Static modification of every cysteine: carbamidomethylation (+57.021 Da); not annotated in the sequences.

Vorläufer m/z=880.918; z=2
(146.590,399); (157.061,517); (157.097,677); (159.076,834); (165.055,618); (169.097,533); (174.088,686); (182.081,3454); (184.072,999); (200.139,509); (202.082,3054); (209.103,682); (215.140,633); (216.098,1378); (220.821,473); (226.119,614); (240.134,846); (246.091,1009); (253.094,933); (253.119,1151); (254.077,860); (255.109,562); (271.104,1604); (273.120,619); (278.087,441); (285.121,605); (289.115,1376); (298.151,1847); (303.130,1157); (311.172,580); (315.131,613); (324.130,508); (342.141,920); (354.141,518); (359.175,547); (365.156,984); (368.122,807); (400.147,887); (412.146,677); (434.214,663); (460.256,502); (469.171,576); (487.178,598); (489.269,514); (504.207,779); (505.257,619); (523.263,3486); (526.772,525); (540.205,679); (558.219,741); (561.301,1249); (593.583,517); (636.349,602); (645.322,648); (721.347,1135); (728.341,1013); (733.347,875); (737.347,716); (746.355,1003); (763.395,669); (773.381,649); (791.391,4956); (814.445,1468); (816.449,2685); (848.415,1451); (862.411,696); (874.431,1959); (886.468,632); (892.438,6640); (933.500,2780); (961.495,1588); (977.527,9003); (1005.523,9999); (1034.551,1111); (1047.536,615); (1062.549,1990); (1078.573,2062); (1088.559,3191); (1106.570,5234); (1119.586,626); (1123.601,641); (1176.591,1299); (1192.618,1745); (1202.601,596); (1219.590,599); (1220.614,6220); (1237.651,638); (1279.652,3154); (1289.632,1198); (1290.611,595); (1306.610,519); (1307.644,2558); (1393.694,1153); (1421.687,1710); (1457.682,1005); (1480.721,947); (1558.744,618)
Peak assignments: y1 = 182.081, y2 = 253.119, internal NSA-18 = 255.109, internal SNS-18 = 271.104, internal NSA = 273.120, internal TNS-18 = 285.121, internal SNS = 289.115, internal TNS = 303.130, internal TTTR = 460.256, b5 = 561.301, b6-17 = 645.322, b14-17(2+) = 746.355, a7 = 763.395, b7-18 = 773.381, b7 = 791.391, b8-18 = 874.431, b8 = 892.438, a9 = 977.527, b9 = 1005.523, a10 = 1078.573, b10-18 = 1088.559, b10 = 1106.570, a11 = 1192.618, b11-18 = 1202.601, b11 = 1220.614, a12 = 1279.652, b12-18 = 1289.632, b12-17 = 1290.611, b12 = 1307.644, a13 = 1393.694, b13 = 1421.687, y13 = 1457.682, y14 = 1558.744
Leading candidate: TTTTRTETITNSNSAY (99%)
Elemental formula: C71H117N21O31; Calculated mass: 1759.8224 Da; Explained intensity: 57%; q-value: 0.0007; Protein: Na(+)/H(+) exchange regulatory cofactor-like protein nrfl-1 (nrfl-1, G5EDM4); Observed mass: 1759.821 Da; Termini: one end was not made by the enzyme

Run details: The origin of the sample is Caenorhabditis elegans. Recorded for this sample: strain: syp-4::ha(ie29); gfp::cosa-1(meIs8); genotype: HA-tagged SYP-4, GFP-tagged COSA-1; material: meiotic nuclei from germline; time: young adult (48 hours after L1); medium: peptone-enriched nematode growth medium with E. coli OP50; treatment: bait: anti-HA antibody (SYP-4::HA); extract: anti-HA immunoprecipitation, in-gel digestion. The protein sample was treated with chymotrypsin for digestion.